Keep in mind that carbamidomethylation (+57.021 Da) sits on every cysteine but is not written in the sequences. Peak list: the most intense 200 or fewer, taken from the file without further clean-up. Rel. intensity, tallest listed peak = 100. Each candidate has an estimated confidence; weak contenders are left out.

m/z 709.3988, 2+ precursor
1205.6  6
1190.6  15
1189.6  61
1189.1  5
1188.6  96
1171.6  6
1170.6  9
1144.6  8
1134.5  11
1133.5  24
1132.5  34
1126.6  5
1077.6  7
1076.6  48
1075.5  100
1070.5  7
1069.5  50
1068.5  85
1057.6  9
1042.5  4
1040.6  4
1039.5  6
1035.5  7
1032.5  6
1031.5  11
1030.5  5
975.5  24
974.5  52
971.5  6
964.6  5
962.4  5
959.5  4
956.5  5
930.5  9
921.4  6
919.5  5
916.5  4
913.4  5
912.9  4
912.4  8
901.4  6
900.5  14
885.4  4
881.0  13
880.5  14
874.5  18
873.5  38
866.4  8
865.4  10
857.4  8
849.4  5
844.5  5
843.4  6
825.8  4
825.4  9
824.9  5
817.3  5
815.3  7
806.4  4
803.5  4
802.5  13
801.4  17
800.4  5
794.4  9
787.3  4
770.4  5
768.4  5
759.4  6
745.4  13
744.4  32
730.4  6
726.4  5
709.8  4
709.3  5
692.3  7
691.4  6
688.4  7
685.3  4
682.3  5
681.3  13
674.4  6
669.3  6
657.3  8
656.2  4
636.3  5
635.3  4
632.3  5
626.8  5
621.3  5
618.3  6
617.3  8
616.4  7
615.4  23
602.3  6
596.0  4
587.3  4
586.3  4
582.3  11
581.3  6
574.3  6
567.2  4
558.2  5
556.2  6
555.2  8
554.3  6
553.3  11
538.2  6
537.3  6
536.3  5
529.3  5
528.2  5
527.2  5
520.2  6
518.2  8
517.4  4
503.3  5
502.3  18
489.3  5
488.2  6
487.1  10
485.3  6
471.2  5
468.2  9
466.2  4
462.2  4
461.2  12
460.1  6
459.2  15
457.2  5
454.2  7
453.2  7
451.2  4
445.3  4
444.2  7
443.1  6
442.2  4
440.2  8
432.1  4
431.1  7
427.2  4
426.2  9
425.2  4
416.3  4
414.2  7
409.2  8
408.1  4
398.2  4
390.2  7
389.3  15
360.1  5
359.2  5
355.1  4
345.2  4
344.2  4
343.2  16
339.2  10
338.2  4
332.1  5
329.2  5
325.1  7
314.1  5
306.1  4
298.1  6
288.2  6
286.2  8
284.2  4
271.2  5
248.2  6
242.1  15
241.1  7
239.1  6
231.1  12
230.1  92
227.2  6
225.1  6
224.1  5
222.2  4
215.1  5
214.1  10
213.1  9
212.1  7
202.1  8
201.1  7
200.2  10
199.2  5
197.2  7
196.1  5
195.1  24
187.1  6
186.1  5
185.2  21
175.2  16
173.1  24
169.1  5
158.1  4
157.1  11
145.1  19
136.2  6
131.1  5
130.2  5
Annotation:
157.1: y1-H2O
175.2: y1
202.1: a2
212.1: b2-H2O
213.1: b2-NH3
230.1: b2
288.2: y2
325.1: b3-H2O
343.2: b3
389.3: y3
416.3: a4
426.2: b4-H2O
444.2: b4
502.3: y4
503.3: y4 isotope
615.4: y5
616.4: y5 isotope
657.3: b6-NH3
674.4: b6
726.4: y6-H2O
744.4: y6
745.4: y6 isotope
873.5: y7
874.5: y7 isotope
916.5: b8
956.5: y8-H2O
974.5: y8
975.5: y8 isotope
1057.6: y9-H2O
1075.5: y9
1076.6: y9 isotope
1170.6: y10-H2O
1188.6: y10
Rank 1: TQLTTEEILTLR (prob. 99%)
Modified residues: none
Mass error: +0.4 ppm
Bond coverage: 10 of 11
Protein match: DUF2854 domain-containing protein (Tery_3542, Q10YP5)
Taxon: Trichodesmium erythraeum
Residues the ladder does not order: T1-Q2

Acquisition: The sample is from Trichodesmium erythraeum IMS101. Experimental condition: strain: IMS101. The digesting enzyme was trypsin. Recorded on Orbitrap Fusion. Fragment m/z values are accurate only to about 0.5.